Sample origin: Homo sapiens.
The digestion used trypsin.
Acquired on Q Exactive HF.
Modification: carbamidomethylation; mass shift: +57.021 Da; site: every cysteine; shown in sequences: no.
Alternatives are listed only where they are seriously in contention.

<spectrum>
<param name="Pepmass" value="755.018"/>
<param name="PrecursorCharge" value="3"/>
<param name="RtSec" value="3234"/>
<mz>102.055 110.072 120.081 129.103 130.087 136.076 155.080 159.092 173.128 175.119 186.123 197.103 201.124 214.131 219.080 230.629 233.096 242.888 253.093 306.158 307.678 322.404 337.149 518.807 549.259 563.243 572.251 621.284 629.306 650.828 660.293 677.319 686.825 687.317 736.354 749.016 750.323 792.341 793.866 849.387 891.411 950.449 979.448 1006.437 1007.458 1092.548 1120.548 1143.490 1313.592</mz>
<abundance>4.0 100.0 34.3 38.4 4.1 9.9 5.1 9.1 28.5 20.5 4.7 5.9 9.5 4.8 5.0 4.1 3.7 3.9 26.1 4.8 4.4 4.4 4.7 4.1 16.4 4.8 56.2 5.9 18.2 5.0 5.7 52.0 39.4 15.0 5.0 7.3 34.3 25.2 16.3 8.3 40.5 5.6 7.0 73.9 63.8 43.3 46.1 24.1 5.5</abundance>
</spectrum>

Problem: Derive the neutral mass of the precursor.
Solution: Neutral mass: 2262.032 Da; formula: (m/z − 1.00728) × 3.

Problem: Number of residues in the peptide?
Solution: Number of residues: 19.

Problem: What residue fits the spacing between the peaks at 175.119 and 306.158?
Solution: The residue matching the gap of 131.039 is methionine (M), residue mass 131.040.

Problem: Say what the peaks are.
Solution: 110.07 -> Imm-H, 1006.44 -> y8, 1007.46 -> b9, 572.25 -> y9++, 677.32 -> y5, 1120.55 -> b10, 1092.55 -> a10, 891.41 -> y7, 686.83 -> b12++, 120.08 -> Imm-F, 750.32 -> b6, 173.13 -> internal-VT-CO, 253.09 -> internal-HD, 792.34 -> y6, 1143.49 -> y9, 175.12 -> y1, 629.31 -> b11++, 549.26 -> y4, 793.87 -> b14++, 201.12 -> internal-VT, 159.09 -> Imm-W, 849.39 -> b7, 749.02 -> precursor-H2O+++, 979.45 -> b17++, 197.10 -> b2-NH3, 621.28 -> b5, 660.29 -> y5-NH3, 950.45 -> b8, 1313.59 -> y11, 736.35 -> b13++, 214.13 -> b2, 306.16 -> y2, 563.24 -> y9-H2O++, 102.06 -> Imm-E

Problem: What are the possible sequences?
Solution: GREMFEVTGLHDVDQGWMR
Chance of being right: 99%

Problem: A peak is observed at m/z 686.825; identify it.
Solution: Assignment for m/z 686.825: b12++, i.e. the first 12 residues (GREMFEVTGLHD), charge 2+.

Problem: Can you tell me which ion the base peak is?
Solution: It is Imm-H at m/z 110.072: the immonium ion of histidine.

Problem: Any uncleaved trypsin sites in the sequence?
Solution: 1 missed, following R2.

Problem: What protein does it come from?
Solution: Chitinase domain-containing protein 1 (CHID1, Q9BWS9), residues 117 to 135.